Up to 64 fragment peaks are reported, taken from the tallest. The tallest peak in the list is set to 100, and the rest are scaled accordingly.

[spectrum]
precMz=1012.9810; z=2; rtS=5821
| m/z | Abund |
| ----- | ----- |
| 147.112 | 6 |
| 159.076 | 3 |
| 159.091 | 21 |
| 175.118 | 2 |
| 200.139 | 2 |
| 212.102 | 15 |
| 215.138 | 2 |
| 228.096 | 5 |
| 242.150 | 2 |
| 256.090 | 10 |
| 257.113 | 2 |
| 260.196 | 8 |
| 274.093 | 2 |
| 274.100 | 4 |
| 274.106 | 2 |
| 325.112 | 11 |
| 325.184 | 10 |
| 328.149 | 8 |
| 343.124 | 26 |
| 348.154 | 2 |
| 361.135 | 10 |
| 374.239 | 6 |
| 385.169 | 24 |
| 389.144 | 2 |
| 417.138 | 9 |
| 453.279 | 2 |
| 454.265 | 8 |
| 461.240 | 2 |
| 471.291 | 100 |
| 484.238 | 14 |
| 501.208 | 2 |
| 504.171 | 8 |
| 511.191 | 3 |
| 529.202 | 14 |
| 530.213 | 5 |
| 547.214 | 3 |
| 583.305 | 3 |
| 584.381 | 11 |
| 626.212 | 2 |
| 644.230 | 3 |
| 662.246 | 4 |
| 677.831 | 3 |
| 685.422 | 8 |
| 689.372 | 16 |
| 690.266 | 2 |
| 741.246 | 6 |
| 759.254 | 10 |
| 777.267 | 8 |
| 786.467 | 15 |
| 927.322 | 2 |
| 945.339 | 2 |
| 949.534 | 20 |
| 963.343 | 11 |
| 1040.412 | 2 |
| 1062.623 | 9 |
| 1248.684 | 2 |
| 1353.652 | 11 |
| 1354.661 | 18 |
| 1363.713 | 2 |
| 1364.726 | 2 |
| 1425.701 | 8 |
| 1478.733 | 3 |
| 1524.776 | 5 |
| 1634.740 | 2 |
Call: (fo)-SGTSWDDWLYTTLPNLK
Assignment confidence: more likely than not, 80%
Other possibilities: something unlisted - less likely, 20%
Marked peaks:
- y1, 147.112
- internal GT, 159.076
- immonium W, 159.091
- internal PN, 212.102
- internal TL, 215.138
- b3-H2O, 256.090
- y2, 260.196
- b3, 274.106
- internal LPN, 325.184
- b4-H2O, 343.124
- b4, 361.135
- y3, 374.239
- internal SWD, 389.144
- internal WDD, 417.138
- y4-H2O, 453.279
- y4-NH3, 454.265
- y4, 471.291
- internal SWDD, 504.171
- b5-H2O, 529.202
- b5, 547.214
- y5, 584.381
- b6-H2O, 644.230
- b6, 662.246
- y6, 685.422
- b7-H2O, 759.254
- b7, 777.267
- y7, 786.467
- b8-H2O, 945.339
- y8, 949.534
- b8, 963.343
- y9, 1062.623
- y10, 1248.684
- y11, 1363.713
- y11 iso1, 1364.726
- y12, 1478.733

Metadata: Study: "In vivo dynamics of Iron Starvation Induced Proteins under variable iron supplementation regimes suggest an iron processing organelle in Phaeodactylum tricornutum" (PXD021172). The sample was taken from Phaeodactylum tricornutum. The enzyme used for digestion was trypsin. Instrument | Q Exactive Plus.